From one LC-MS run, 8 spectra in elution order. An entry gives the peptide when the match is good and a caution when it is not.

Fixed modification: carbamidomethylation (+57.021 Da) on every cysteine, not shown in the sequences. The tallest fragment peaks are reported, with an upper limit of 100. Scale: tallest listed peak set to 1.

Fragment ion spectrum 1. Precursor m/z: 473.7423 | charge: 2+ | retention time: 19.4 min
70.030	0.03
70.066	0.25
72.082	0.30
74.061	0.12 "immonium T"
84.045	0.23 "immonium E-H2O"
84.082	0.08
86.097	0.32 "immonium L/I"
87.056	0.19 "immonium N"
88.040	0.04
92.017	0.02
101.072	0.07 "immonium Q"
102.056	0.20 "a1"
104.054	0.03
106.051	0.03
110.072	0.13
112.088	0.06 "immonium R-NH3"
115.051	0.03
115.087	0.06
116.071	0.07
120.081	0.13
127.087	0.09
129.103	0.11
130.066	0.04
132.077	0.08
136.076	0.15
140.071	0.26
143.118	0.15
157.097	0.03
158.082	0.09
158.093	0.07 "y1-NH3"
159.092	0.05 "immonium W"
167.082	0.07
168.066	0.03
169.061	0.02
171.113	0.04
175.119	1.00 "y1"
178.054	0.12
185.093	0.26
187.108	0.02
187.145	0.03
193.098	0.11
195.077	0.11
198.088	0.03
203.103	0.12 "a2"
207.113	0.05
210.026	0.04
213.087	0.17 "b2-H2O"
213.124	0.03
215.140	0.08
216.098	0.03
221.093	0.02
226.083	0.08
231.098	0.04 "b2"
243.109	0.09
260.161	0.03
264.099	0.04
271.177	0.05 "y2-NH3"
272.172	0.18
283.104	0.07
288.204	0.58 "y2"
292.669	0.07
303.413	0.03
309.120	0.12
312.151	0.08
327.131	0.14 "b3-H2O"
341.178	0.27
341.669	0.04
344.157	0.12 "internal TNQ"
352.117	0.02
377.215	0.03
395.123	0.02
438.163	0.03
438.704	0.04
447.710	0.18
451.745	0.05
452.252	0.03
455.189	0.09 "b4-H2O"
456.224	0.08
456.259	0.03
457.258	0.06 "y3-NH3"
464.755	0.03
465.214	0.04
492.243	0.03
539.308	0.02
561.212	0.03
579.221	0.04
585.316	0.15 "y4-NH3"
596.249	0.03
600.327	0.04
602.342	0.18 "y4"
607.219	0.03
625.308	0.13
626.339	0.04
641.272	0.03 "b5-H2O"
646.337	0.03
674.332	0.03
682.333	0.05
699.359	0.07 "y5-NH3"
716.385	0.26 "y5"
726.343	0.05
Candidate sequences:
- ETNQWIR - 0.50

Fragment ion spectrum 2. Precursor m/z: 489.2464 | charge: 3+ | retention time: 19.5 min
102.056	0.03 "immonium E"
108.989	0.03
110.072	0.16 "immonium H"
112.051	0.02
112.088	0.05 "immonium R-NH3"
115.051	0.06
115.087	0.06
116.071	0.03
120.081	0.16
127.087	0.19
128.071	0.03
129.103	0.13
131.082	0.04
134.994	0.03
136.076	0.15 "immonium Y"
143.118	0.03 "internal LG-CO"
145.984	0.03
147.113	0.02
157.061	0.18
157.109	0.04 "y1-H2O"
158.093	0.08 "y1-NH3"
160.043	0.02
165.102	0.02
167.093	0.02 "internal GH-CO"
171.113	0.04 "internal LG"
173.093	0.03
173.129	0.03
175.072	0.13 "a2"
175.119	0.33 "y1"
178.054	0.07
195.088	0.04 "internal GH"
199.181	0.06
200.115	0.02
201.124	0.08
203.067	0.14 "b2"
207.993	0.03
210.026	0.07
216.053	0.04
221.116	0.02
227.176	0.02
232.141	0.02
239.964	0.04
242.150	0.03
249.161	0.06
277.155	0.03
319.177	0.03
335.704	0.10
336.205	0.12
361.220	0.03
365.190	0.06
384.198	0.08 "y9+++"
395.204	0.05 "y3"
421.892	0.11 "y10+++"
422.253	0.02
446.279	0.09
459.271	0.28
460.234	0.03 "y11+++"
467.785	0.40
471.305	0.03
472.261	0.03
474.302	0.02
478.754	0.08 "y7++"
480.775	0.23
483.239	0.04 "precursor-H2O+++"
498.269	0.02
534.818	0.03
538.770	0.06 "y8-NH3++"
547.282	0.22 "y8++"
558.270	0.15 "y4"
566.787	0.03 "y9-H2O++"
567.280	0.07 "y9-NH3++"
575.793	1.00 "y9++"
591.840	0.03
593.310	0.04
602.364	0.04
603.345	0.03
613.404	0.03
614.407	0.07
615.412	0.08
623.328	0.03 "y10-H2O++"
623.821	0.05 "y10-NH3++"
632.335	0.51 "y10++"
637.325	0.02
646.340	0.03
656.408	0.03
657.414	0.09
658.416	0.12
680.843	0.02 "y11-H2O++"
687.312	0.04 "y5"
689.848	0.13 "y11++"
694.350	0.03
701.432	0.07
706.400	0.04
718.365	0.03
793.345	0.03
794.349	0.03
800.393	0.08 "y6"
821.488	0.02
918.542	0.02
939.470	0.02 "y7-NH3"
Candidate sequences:
- SDLGHRLEYGYR - 0.99
PTMs: none; Chemical formula: C64H96N20O20; Calculated monoisotopic mass: 1464.7110 Da; Precursor error: +4.4 ppm; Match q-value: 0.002; Protein's organism: Candidatus Nitrospira; Residues the ladder does not order: G10-Y11

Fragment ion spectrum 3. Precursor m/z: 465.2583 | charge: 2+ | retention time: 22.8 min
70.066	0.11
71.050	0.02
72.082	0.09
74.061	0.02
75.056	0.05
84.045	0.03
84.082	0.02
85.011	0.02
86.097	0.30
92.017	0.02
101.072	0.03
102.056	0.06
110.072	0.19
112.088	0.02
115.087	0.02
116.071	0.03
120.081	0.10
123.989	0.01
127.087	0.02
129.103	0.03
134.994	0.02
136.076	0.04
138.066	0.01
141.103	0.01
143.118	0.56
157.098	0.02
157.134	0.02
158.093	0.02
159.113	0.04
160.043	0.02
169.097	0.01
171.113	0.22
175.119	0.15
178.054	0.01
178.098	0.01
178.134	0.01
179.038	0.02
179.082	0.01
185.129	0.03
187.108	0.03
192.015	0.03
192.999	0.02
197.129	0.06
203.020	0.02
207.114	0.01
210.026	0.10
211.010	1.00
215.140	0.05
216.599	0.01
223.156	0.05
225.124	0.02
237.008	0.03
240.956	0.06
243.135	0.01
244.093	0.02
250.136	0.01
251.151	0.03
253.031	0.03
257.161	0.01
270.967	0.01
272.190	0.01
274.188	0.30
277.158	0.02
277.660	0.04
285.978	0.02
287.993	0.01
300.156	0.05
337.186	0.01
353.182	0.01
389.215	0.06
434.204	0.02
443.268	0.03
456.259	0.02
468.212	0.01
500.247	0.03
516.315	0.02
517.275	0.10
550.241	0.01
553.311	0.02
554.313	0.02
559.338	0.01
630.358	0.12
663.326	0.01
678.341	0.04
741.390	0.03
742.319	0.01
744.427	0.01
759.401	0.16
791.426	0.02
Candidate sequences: not identified

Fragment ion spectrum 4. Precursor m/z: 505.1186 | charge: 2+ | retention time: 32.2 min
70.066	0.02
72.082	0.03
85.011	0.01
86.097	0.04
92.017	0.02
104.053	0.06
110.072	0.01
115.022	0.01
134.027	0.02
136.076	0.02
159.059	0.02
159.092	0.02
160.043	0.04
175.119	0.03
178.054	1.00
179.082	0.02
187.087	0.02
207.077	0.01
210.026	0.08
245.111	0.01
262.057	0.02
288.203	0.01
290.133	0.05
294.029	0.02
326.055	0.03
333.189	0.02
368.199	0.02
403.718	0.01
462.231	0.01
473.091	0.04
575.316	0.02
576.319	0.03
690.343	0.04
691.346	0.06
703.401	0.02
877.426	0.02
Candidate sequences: unknown

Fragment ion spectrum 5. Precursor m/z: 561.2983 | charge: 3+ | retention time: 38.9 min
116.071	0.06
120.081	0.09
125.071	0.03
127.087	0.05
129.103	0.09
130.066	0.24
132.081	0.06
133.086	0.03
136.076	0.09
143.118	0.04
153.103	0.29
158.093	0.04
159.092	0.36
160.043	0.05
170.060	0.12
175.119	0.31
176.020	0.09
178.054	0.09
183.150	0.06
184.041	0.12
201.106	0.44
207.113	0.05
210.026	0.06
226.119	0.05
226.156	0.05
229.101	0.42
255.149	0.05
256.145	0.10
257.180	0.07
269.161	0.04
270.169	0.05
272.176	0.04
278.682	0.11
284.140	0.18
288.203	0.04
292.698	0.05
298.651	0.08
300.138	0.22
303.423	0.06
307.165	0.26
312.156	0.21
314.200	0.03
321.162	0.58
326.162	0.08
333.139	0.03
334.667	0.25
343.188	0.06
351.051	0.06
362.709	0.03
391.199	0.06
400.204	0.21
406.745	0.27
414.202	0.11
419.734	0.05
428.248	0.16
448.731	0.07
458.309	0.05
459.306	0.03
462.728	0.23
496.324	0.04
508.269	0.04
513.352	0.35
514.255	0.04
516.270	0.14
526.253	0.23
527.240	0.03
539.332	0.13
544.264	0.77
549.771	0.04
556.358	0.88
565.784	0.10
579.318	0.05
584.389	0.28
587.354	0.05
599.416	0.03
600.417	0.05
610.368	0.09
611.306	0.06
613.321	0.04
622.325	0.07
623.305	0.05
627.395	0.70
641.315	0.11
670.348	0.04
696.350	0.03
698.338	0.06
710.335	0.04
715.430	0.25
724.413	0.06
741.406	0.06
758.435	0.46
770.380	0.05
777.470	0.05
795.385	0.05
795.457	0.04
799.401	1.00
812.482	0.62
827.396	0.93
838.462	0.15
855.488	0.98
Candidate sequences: unknown

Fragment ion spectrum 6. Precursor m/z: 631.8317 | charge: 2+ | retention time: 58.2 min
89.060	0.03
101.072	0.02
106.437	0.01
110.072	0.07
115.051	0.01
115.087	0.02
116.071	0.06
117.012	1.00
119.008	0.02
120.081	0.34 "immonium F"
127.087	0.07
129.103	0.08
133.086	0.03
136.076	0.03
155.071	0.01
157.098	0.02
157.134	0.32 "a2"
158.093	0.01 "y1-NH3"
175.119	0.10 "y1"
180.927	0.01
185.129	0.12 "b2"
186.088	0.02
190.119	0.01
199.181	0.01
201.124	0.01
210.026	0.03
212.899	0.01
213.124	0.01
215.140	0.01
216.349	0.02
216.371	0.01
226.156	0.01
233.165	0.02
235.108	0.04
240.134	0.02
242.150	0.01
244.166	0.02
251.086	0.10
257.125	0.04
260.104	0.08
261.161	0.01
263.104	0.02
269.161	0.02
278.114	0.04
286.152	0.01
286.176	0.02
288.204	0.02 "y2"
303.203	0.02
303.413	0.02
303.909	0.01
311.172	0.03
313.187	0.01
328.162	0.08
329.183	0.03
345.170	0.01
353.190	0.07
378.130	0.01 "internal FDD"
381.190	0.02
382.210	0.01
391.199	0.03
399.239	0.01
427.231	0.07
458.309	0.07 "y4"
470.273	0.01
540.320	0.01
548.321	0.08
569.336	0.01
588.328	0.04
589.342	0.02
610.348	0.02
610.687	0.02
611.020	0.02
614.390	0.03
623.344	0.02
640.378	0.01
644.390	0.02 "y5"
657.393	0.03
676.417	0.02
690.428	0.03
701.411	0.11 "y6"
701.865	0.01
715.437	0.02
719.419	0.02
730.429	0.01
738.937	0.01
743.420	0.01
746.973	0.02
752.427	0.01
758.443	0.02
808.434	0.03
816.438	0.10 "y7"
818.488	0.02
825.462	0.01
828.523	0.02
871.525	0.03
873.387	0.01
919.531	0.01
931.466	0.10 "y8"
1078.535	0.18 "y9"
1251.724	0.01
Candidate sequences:
- AIFDDGWGLIR - 0.99
PTMs: none; Chemical formula: C59H87N15O16; Calculated monoisotopic mass: 1261.6455 Da; Precursor error: +2.6 ppm; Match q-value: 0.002; Protein's organism: Candidatus Nitrospira; Residues the ladder does not order: A1-I2, G8-L9

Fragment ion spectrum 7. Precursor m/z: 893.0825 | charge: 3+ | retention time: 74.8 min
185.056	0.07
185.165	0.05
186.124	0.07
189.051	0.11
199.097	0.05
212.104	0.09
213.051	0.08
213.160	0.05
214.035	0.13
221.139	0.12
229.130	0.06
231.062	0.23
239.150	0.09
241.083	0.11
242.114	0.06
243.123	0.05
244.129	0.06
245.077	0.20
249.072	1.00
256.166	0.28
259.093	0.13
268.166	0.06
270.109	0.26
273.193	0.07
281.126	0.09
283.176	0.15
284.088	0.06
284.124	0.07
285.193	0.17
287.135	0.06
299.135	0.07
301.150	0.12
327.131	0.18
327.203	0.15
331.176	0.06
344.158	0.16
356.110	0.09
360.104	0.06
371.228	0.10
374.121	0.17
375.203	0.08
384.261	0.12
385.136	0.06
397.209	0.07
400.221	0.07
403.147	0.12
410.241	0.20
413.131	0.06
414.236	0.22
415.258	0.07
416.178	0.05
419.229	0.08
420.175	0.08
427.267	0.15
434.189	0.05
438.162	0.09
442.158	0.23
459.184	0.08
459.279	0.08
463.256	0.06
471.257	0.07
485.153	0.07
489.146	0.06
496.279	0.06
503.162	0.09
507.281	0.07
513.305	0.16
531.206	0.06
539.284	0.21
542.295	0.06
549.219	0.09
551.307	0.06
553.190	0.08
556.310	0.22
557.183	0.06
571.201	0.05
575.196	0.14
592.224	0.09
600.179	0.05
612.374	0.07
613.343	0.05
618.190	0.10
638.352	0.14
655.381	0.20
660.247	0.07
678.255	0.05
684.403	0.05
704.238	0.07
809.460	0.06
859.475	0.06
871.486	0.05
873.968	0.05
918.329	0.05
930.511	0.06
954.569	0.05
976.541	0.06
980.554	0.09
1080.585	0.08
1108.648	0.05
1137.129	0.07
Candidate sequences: none found

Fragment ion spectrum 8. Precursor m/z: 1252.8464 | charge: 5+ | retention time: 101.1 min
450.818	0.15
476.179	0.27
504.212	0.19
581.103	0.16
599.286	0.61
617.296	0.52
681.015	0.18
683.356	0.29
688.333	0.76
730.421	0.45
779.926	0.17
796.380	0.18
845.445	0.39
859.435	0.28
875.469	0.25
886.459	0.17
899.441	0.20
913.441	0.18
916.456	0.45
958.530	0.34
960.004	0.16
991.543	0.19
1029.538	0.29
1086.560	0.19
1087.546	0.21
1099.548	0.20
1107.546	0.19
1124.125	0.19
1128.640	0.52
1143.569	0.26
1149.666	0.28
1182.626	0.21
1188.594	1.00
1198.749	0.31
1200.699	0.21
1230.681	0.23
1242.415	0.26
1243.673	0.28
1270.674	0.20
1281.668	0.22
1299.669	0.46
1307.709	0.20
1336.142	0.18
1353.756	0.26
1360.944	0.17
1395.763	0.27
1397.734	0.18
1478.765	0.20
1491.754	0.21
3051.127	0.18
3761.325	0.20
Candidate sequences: no confident match

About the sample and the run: The sample was sourced from Candidatus Nitrospira inopinata. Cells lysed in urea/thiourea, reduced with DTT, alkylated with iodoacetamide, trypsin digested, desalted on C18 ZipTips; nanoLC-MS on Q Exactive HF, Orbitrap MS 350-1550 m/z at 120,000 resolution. Protein digestion was performed with trypsin. Instrument = Q Exactive HF; fragmentation = HCD.